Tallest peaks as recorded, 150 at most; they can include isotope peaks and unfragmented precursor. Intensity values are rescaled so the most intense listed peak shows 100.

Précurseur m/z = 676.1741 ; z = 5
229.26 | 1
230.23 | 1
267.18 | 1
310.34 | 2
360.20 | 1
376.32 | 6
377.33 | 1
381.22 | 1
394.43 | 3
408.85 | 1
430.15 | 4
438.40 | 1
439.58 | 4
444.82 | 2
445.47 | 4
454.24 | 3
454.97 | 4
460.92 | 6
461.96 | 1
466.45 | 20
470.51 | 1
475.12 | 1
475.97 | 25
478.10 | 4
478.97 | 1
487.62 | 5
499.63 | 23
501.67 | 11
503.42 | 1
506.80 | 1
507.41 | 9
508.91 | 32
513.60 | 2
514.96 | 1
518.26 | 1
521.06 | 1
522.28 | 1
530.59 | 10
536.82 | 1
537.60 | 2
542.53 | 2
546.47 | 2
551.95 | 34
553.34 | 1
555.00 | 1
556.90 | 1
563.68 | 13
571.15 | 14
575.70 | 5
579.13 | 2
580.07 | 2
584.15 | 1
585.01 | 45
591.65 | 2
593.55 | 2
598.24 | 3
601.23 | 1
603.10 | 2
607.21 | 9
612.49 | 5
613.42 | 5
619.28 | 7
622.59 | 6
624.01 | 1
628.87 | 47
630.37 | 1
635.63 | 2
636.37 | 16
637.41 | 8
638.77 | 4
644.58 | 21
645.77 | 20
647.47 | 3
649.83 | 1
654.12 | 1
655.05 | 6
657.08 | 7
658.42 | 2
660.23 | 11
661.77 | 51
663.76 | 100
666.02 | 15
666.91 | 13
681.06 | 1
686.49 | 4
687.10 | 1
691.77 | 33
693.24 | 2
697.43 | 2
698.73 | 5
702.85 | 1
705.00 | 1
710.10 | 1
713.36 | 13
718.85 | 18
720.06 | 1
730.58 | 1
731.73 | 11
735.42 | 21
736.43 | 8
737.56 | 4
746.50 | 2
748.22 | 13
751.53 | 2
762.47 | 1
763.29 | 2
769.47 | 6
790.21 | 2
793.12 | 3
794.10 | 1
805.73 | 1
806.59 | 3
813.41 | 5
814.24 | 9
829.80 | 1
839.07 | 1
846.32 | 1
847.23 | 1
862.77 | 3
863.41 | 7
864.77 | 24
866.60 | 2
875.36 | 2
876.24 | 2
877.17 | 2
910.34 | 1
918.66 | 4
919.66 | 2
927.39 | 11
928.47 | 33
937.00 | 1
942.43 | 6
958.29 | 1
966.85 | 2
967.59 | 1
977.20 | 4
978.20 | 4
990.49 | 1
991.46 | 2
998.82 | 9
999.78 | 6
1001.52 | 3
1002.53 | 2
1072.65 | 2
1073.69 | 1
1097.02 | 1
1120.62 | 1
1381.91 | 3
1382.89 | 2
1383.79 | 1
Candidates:
#1 (+229.16)-AEK(+229.16)PAANM(+15.99)HVEVMIPVLAHEVEMK(+229.16) (prob. 0.99)
Modified residues: a TMT 6/10/11-plex tag on the N-terminus, a TMT 6/10/11-plex tag on K3, oxidation on M8 and a TMT 6/10/11-plex tag on K24
Error: +0.5 ppm
Cleavages seen: 15 of 23
Source protein: Pyruvate, phosphate dikinase (PPDK, A0SNX6)
Organism: Paratrimastix pyriformis
Neutral mass: 3375.834 Da
Labelled peaks:
  585.01 b12+++
  691.77 y10++ or y16-H2O+++
  735.42 y4
  644.58 b8++
  636.37 y3
  571.15 b7++
  748.22 y11++
  713.36 b9++
  501.67 y6++
  927.39 y14++
  731.73 b16+++
  507.41 y2
  998.82 b14++
  637.41 y3 isotope
  736.43 y4 isotope
  376.32 y1
  813.41 y12++
  977.20 y15++
  430.15 b2
  1001.52 y6
  394.43 b3++
  1381.91 y10
  1382.89 y10 isotope
  1002.53 y6 isotope
  866.60 b4-H2O
  377.33 y1 isotope

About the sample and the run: Source organism: Paratrimastix pyriformis. The digestion used trypsin. Data were collected with CID fragmentation on Orbitrap Fusion. Fragment masses are of low resolution, good to about 0.5 m/z.